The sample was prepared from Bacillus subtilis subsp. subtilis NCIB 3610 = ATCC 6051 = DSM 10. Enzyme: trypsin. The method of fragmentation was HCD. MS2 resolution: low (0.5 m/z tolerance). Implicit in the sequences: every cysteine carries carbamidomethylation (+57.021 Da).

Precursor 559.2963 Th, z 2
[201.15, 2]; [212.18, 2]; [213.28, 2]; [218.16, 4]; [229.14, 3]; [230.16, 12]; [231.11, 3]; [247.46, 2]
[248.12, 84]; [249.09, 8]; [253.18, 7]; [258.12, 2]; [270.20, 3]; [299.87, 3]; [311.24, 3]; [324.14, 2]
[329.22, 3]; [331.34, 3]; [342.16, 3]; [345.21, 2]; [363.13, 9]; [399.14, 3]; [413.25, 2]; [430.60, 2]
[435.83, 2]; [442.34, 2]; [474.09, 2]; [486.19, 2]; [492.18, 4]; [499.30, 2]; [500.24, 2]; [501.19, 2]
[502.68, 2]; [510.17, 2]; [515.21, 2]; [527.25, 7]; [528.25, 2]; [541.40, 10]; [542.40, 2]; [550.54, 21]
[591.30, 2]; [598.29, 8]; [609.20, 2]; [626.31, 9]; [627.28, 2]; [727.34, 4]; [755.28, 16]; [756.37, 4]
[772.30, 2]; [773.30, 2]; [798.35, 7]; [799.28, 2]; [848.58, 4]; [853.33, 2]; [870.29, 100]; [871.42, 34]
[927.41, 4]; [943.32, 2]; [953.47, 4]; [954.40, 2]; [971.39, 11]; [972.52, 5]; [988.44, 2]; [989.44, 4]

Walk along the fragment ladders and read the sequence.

The precursor appears at m/z 559.2963 with charge 2+; its neutral mass is 1116.578 Da.

For the y series, read from the C-terminus and start from water plus a proton (19.018):
y2 248.12: +229.10 = maybe D + N, or K/Q + T; order not shown
y3 363.13: +115.01 = D
y4 492.18: +129.05 = E
y5 591.30: +99.12 = V
Taking the last y ion from MH+ leaves 526.29 = a stretch of undetermined residues

b series | from N-terminus | start H+ (1.007):
b2 270.20: +269.19 = maybe L/I + R; order not shown
b3 399.14: +128.94 = E
b4 527.25: +128.11 = K/Q
b5 626.31: +99.06 = V
b6 755.28: +128.97 = E
b7 870.29: +115.01 = D
b8 971.39: +101.10 = T
The last b ion falls 128.18 short of MH+ minus water, which corresponds to K/Q

Reading, N- to C-terminus: <269.19>E(K/Q)VEDT(K/Q) (unresolved stretches are given as masses).

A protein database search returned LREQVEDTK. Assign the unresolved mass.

The gap of 269.19 is LR, calculated 269.185.
The peptide's calculated mass is 1116.578 Da.

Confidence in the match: high, 99%
What each peak is:
m/z 870.29: b7
m/z 248.12: y2
m/z 871.42: b7 M+1
m/z 550.54: precursor-H2O^2+
m/z 755.28: b6
m/z 230.16: y2-H2O
m/z 971.39: b8
m/z 626.31: b5
m/z 363.13: y3
m/z 598.29: a5
m/z 527.25: b4
m/z 253.18: b2-NH3
m/z 972.52: b8 M+1
m/z 492.18: y4
m/z 727.34: a6
m/z 953.47: b8-H2O
m/z 756.37: b6 M+1
m/z 270.20: b2
m/z 399.14: b3
m/z 510.17: b4-NH3
m/z 591.30: y5
m/z 627.28: b5 M+1
m/z 528.25: b4 M+1